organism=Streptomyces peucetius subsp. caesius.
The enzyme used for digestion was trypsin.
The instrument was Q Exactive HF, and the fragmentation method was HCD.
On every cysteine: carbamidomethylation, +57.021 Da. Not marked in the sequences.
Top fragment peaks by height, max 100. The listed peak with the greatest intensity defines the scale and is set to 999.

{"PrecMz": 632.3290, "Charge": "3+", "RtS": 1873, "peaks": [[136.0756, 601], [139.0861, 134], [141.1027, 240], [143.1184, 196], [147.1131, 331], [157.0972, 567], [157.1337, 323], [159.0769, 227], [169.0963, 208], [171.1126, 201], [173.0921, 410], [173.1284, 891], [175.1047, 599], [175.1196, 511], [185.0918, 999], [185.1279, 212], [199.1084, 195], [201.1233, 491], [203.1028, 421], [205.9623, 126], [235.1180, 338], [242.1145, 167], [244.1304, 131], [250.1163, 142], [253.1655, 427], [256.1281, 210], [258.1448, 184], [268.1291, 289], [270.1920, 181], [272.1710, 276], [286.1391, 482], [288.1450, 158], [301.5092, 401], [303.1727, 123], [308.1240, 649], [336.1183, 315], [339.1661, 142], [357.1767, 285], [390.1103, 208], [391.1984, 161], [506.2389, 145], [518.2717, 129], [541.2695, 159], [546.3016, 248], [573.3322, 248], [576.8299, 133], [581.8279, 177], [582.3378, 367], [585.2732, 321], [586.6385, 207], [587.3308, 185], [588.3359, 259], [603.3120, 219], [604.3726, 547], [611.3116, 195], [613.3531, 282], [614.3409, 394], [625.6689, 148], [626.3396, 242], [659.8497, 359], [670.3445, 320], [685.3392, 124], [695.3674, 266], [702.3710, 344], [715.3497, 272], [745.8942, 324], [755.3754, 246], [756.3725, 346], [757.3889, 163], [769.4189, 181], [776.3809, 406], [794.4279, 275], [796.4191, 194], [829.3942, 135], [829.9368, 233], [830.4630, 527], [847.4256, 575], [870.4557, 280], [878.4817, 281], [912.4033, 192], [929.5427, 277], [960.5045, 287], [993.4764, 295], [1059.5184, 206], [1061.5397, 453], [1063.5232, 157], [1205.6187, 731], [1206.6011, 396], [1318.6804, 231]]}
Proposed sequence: TTTTTALGSTLATERQDK
Confidence: 99%
Elemental formula: C77H135N23O32; Calculated monoisotopic mass: 1893.9643 Da; Error: +0.4 ppm; Explained intensity: 28%; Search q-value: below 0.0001; Protein match: SCO5717 family growth-regulating ATPase (OGH68_27025, A0ABY6ICM0); Organism: Streptomyces peucetius
Fragment annotation:
y1 147.1131
y4 546.3016
y6 776.3809
y7 847.4256
y8 960.5045
y9 1061.5397
y11 1205.6187
y11^2 603.3120
y12 1318.6804
y12^2 659.8497
y13^2 695.3674
y14^2 745.8942
y15^2 796.4191
b2 203.1028
b5 506.2389
y2-18 244.1304
b2-18 185.0918
b3-18 286.1391
a2 175.1047
internal-LGS 258.1448